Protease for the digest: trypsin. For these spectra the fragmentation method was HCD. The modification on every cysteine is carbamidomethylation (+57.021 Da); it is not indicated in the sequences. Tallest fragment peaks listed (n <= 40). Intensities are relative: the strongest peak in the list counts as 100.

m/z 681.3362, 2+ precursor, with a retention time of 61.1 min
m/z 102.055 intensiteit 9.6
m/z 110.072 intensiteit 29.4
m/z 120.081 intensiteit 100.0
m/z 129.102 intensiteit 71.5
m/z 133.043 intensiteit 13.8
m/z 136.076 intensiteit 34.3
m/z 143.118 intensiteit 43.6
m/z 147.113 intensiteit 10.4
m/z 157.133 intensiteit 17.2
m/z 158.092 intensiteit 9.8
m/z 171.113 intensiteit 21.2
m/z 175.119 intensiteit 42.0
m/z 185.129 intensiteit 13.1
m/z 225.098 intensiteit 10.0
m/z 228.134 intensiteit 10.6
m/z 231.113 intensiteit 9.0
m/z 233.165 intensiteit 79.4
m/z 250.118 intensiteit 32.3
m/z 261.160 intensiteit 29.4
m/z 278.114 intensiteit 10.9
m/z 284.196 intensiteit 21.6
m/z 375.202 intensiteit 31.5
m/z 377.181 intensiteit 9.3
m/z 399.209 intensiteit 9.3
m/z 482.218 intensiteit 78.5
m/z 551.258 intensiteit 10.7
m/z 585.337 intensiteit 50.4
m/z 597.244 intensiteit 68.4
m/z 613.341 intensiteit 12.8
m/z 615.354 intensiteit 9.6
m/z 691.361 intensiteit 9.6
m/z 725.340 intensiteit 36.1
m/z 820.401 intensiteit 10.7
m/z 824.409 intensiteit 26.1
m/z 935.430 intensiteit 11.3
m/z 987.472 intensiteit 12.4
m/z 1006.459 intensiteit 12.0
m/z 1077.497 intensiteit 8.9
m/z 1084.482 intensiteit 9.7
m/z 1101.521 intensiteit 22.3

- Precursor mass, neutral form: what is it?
  The expression (m/z − 1.00728) × 2 evaluates to 1360.658 Da.

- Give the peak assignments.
  - y1, 175.12
- y3, 482.22
- y4, 597.24
- y5, 725.34
- y6, 824.41
- y7, 987.47
- y8, 1101.52
- y8^2, 551.26
- b2, 261.16
- b3, 375.20
- y1-NH3, 158.09
- y8-NH3, 1084.48
- a2, 233.17
- internal IN, 228.13
- internal NY-CO, 250.12
- internal NY, 278.11
- internal NYV, 377.18
- immonium F, 120.08
- immonium C(cam), 133.04
- immonium Y, 136.08

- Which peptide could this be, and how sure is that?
  FINYVKN[+0.9840]CFR
Match confidence: 0.99

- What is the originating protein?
  Nucleophosmin (NPM1, P06748), residues 268 to 277.